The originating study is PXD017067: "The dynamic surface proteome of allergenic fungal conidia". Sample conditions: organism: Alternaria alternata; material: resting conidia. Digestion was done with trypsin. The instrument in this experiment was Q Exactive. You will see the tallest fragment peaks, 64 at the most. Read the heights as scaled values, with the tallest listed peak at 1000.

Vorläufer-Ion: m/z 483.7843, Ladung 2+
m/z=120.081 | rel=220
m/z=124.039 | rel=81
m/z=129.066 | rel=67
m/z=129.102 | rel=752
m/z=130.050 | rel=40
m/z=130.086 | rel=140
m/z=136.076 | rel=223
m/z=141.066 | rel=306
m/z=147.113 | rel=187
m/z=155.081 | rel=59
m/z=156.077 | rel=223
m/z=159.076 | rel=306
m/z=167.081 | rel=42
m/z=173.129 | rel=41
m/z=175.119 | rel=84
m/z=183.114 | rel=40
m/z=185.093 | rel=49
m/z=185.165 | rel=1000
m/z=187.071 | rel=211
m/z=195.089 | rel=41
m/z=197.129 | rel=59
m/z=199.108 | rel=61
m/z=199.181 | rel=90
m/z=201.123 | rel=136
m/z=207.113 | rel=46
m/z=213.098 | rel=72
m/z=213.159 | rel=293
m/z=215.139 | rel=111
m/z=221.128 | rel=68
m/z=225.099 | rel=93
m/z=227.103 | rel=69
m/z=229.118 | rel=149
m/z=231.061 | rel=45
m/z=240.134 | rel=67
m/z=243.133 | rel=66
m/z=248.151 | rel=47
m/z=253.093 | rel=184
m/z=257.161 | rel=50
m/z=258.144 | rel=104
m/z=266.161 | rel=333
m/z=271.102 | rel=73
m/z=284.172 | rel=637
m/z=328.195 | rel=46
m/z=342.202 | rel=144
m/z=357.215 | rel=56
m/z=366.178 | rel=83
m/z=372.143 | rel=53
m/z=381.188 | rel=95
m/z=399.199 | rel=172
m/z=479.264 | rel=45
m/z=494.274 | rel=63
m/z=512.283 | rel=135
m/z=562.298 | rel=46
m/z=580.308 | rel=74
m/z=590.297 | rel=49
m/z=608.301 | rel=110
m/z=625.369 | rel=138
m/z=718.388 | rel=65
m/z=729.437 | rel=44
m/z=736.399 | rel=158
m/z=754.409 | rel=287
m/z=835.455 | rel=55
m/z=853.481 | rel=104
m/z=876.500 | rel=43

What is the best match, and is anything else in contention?
1. IVEIIDHK (99%)

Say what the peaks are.
185.165: a2 | 129.102: y1-H2O | 284.172: y2 | 266.161: y2-H2O | 213.159: b2 | 754.409: y6 | 147.113: y1 | 399.199: y3 | 736.399: y6-H2O | 342.202: b3 | 130.086: y1-NH3 | 625.369: y5 | 512.283: y4 | 853.481: y7 | 381.188: y3-H2O | 366.178: internal IDH | 494.274: y4-H2O | 479.264: internal IIDH

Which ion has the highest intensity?
It is a2 at m/z 185.165: the first 2 residues (IV), charge 1+, minus CO.

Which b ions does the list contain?
b2 and b3.